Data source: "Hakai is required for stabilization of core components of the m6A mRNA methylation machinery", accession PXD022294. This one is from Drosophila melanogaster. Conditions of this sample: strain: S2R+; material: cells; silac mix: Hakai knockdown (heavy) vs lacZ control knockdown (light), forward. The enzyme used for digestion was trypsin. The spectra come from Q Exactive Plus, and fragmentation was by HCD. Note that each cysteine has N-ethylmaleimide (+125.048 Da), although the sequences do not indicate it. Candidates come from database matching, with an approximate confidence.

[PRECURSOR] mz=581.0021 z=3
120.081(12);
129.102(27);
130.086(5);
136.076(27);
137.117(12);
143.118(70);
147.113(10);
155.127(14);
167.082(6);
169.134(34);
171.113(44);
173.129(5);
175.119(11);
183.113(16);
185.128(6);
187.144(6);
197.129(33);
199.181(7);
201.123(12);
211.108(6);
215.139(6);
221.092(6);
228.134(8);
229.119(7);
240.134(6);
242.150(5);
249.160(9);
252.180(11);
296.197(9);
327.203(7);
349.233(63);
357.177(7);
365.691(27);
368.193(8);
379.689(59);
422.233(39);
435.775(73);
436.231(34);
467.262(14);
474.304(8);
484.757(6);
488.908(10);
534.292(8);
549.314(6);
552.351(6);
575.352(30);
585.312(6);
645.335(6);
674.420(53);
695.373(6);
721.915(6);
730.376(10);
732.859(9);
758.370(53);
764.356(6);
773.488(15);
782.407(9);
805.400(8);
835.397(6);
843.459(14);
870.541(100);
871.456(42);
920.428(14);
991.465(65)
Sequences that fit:
1. LGQHQGHIPVVTSIVR [0.99]
Mods: none
Intensity explained: 59%
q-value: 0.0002
Source protein: Conserved oligomeric Golgi complex subunit 8 (Cog8, Q9VKH0)
Species: Drosophila melanogaster
Order not shown by the fragments: L1-G2, Q5-H7, S13-V15
Peak identities:
- 175.119: y1
- 474.304: y4
- 575.352: y5
- 674.420: y6
- 773.488: y7
- 870.541: y8
- 435.775: y8^2
- 721.915: y13^2
- 171.113: b2
- 436.231: b4
- 758.370: b7
- 379.689: b7^2
- 871.456: b8
- 484.757: b9^2
- 534.292: b10^2
- 143.118: a2
- 730.376: a7
- 843.459: a8
- 169.134: int PV-CO
- 173.129: int VT-CO
- 183.113: int VT-H2O
- 197.129: int PV
- 201.123: int VT
- 296.197: int PVV